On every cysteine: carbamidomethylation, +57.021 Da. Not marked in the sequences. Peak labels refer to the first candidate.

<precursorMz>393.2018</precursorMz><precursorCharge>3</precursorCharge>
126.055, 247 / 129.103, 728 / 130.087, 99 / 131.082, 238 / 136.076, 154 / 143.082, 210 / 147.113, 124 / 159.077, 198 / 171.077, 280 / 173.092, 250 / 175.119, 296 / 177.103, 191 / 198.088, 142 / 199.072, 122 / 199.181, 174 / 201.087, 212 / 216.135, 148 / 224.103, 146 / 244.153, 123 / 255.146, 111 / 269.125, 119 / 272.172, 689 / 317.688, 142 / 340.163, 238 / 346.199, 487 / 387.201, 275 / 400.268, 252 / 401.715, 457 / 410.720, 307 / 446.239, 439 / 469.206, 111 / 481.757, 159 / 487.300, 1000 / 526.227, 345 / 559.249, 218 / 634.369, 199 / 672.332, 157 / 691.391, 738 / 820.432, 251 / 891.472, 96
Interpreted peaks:
int SA-CO: 131.08
int AA: 143.08
int SA: 159.08
int AE-CO: 173.09
y1: 175.12
b2-H2O: 198.09
b2-NH3: 199.07
int AE: 201.09
int SK: 216.14
y4^2: 244.15
y2-NH3: 255.15
b3-H2O: 269.13
y2: 272.17
y5^2: 317.69
b4-H2O: 340.16
y6^2: 346.20
precursor-H2O^3: 387.20
y3: 400.27
y7-H2O^2: 401.72
y7^2: 410.72
y8^2: 446.24
b5-H2O: 469.21
y9^2: 481.76
y4: 487.30
b6-H2O: 526.23
y5: 634.37
y6: 691.39
y7: 820.43
y8: 891.47
Ranking:
- QSAAEGFSKPR (prob. 90%)
Calculated monoisotopic mass: 1176.5887 Da
Precursor mass error: -4.4 ppm
Bond coverage: 9 of 10
Organism: Bombyx mori
Neutral mass: 1176.584 Da

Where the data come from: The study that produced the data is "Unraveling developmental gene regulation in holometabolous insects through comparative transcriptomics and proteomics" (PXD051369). Sample source (organism): Bombyx mori. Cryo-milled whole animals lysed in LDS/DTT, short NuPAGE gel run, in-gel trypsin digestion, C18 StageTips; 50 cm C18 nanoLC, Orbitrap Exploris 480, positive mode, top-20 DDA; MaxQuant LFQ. Sample details: material: whole animal; time: pupa, day 3 post-pupation; stage: pupa. Digestion was done with trypsin. Measured on Orbitrap Exploris 480 (HCD).